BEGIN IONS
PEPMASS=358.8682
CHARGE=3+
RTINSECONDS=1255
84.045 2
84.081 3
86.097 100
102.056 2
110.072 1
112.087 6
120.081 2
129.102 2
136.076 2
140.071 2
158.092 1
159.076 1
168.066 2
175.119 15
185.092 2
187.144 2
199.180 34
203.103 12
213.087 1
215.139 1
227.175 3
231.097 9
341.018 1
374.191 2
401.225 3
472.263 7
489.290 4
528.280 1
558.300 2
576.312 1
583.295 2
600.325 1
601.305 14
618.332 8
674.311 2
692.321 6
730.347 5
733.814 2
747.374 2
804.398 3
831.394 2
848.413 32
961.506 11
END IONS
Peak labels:
mz,ion
84.05,immonium E-H2O
86.10,immonium L/I
102.06,immonium E
112.09,immonium R-NH3
158.09,y1-NH3
159.08,internal AS
175.12,y1
187.14,internal IT-CO
199.18,a2
203.10,internal TE-CO
213.09,internal TE-H2O
215.14,internal IT
227.18,b2
231.10,internal TE
374.19,y6²⁺
401.23,y3-NH3
472.26,y4-NH3
489.29,y4
600.33,y5-H2O
601.31,y5-NH3
618.33,y5
730.35,y6-NH3
747.37,y6
831.39,y7-NH3
961.51,y8
Candidate peptides: {"LITEEASRR": "very high"}
Formula: C44H79N15O16
Monoisotopic mass: 1073.5829 Da
Share of listed intensity explained: 78%
Bonds covered: 6 of 8
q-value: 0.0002
Source protein: Isocitrate dehydrogenase [NAD] subunit, mitochondrial (A0A3Q0KUU4)
Organism: Schistosoma mansoni

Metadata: The sample analysed here came from Schistosoma mansoni. The sample: material: esophageal fragment; time: adult, 45 days after mouse infection. The protease here was trypsin.